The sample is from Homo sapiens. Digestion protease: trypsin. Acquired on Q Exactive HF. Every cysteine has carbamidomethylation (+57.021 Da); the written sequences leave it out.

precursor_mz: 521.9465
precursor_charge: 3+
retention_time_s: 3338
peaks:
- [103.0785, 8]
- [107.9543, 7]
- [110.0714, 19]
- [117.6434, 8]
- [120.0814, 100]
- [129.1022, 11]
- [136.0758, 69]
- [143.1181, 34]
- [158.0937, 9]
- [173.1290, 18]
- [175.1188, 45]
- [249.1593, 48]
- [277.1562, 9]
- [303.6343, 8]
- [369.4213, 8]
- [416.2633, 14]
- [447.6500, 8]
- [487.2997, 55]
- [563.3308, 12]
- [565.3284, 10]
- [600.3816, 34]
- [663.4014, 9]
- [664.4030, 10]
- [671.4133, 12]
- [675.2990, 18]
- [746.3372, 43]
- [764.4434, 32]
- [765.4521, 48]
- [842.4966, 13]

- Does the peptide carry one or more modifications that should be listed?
  No, none to report.

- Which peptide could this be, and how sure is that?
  {"RCPFGGAFALAAGLR": "near certain, 99%"}

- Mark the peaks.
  [(120.0814, "imm. F"), (487.2997, "y5"), (175.1188, "y1"), (746.3372, "b7"), (600.3816, "y6"), (675.2990, "b6"), (416.2633, "y4"), (671.4133, "y7"), (158.0937, "y1-NH3")]

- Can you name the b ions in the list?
  b6 and b7.